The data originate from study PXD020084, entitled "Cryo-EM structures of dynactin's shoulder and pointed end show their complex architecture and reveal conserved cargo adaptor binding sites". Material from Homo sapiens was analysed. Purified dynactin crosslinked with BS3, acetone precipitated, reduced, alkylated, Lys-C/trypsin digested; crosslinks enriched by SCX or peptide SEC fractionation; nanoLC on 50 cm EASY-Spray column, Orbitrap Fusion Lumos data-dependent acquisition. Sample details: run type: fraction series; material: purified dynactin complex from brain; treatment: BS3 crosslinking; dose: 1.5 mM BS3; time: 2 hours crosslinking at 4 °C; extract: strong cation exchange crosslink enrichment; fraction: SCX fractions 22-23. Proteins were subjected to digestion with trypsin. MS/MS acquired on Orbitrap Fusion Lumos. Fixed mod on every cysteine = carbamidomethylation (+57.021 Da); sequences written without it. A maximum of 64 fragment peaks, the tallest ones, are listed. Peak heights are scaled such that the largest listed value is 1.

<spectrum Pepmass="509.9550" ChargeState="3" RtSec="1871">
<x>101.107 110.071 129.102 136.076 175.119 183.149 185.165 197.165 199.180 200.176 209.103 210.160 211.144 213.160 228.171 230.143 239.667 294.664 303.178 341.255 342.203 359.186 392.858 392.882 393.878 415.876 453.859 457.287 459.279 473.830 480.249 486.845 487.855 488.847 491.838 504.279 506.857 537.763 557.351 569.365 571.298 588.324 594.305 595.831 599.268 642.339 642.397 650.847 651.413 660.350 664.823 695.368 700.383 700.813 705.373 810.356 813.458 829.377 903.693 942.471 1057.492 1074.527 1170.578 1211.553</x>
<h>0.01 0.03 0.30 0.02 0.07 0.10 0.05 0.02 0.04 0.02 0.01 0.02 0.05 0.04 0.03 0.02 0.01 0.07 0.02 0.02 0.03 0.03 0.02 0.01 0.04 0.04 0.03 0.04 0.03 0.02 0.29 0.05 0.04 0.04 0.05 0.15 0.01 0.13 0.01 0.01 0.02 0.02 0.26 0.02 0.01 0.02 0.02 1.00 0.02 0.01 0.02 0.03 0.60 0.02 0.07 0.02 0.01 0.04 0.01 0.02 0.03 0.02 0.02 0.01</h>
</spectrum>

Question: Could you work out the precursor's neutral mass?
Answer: 1526.843 Da [(m/z − 1.00728) × 3].

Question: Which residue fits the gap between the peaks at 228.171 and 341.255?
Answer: The difference is 113.084, which corresponds to leucine or isoleucine (L/I), residue mass 113.084.

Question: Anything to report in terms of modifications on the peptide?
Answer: No modifications to list.

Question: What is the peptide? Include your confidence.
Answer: KVILDLEEERQR - 0.99

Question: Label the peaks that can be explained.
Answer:
175.119 → y1
303.178 → y2
459.279 → y3
230.143 → y3^2+
588.324 → y4
294.664 → y4^2+
359.186 → y5^2+
480.249 → y7^2+
1074.527 → y8
537.763 → y8^2+
594.305 → y9^2+
650.847 → y10^2+
700.383 → y11^2+
228.171 → b2
341.255 → b3
569.365 → b5
571.298 → y4-NH3
829.377 → y6-NH3
942.471 → y7-NH3
1057.492 → y8-NH3
1170.578 → y9-NH3
642.339 → y10-NH3^2+
210.160 → b2-H2O
211.144 → b2-NH3
101.107 → a1
200.176 → a2
504.279 → precursor-NH3^3+
185.165 → internal-VI-CO
213.160 → internal-VI
342.203 → internal-ILD

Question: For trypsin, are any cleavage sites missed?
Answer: Yes: after K1 and R10 (2 in all).

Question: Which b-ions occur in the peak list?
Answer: b2, b3 and b5.